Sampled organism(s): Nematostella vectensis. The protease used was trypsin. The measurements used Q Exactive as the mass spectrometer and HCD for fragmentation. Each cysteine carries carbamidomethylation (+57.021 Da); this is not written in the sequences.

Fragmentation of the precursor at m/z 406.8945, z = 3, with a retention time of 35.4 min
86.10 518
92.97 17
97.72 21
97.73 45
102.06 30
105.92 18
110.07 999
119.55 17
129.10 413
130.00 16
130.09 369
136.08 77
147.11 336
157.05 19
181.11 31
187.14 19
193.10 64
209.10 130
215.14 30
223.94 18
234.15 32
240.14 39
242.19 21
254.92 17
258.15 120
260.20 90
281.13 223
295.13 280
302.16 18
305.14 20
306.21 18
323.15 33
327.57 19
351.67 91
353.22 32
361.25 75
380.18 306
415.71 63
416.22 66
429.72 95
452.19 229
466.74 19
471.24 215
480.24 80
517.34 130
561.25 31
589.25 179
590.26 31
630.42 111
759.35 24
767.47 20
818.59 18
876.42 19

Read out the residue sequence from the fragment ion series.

The uncharged mass of the precursor at m/z 406.8945 (3+) is 1217.662 Da.

We read the y series from the C-terminus, starting from water plus a proton (19.018):
y1 147.11: +128.09 = K
y2 260.20: +113.09 = L/I
y3 361.25: +101.05 = T
y? 517.34: +156.09 = a gap that may be R, or G + V (this step gives no order)
y? 630.42: +113.08 = L/I
y? 767.47: +137.05 = H
From the last y ion to the whole peptide (MH+): 451.20 = a stretch that the mass alone does not identify

Stepping through the b ions from the N-terminus, beginning from a proton (1.007):
b2 209.10: +208.09 = a gap that may be A + H (this step gives no order)
b3 323.15: +114.05 = N
b4 452.19: +129.04 = E
b5 589.25: +137.06 = H
b7 759.35: +170.10 = a gap that may be A + V, or G + L/I (this step gives no order)

From b 759.35, y 517.34 and the neutral mass: 57.01 = G
From b 759.35, y 361.25 and the neutral mass: 99.08 = V

Combined: [208.09 Da]NEHLGVTLK. These steps give only the mass of each gap. Mass does not tell L from I, so L stands for either.

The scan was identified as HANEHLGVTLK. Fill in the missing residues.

Gap 208.09 -> HA (208.096)
Total: 1217.652 Da calculated, 1217.662 Da from the precursor.

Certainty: almost certain, 99%
Fragment assignments:
- Imm-L/I, 86.10
- Imm-E, 102.06
- Imm-H, 110.07
- y1-H2O, 129.10
- y1-NH3, 130.09
- y1, 147.11
- a2, 181.11
- internal-TL-CO, 187.14
- b2, 209.10
- internal-TL, 215.14
- internal-GVT-H2O, 240.14
- y2-H2O, 242.19
- internal-GVT, 258.15
- y2, 260.20
- b5++, 295.13
- b3-H2O, 305.14
- b3, 323.15
- b6++, 351.67
- y3, 361.25
- b7++, 380.18
- b8++, 429.72
- b4, 452.19
- b9-H2O++, 471.24
- b9++, 480.24
- y5, 517.34
- a5, 561.25
- b5, 589.25
- y6, 630.42
- b7, 759.35
- y7, 767.47